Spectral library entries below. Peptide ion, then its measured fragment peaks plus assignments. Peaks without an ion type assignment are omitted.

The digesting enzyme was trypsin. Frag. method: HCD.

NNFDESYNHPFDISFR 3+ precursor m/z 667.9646
175.120,17 y_1
201.124,6 int(IS)
212.067,21 b_2-NH3
229.094,29 b_2
245.077,8 int(DE)
359.134,7 b_3-NH3
409.222,12 y_3
441.229,13 y_7++
522.310,26 y_4
637.329,10 y_5
648.307,6 y_10++
691.829,14 y_11++
747.343,7 y_12-H2O++
756.347,10 y_12++
756.850,11 y_12++ M+1
784.403,10 y_6
813.866,25 y_13++
881.454,100 y_7
887.402,13 y_14++
1018.516,19 y_8
How sure: near certain, 99%

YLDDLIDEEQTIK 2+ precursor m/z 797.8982
229.119,12 int(LD)
249.160,100 a_2
277.154,22 b_2
344.145,23 int(LDD)
392.184,14 b_3
507.210,30 b_4
747.394,12 y_6
862.421,51 y_7
975.498,59 y_8
1088.581,12 y_9
1203.614,13 y_10
1318.641,53 y_11
How sure: near certain, 99%

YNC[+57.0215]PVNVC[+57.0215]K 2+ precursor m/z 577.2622
129.103,30 y_1-H2O
130.086,11 y_1-NH3
133.043,31 immonium C(cam)
136.076,100 immonium Y
147.113,17 y_1
250.119,7 a_2
261.087,17 b_2-NH3
278.115,41 b_2
307.145,33 y_2
311.172,15 int(PVN)
357.161,10 int(C[+57.0215]PV)
406.213,8 y_3
410.238,11 int(PVNV)
438.148,7 b_3
438.709,12 y_7++
520.255,24 y_4
570.269,10 int(PVNVC[+57.0215])
619.326,13 y_5
716.378,61 y_6
876.401,19 y_7
How sure: near certain, 99%

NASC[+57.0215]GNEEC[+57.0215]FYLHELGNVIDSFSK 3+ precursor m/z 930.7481
234.147,95 y_2
248.071,39 int(SC[+57.0215])
255.111,51 b_3-H2O
273.122,37 b_3
381.209,34 y_3
468.245,87 y_4
583.270,84 y_5
696.357,52 y_6
966.484,92 y_9
1029.468,61 y_17++
1079.570,48 y_10
1179.537,52 y_20++
1180.031,87 y_20++ M+1
1208.616,88 y_11
1259.569,54 y_21++
1345.668,91 y_12
1346.675,100 y_12 M+1
1621.832,43 y_14
How sure: near certain, 99%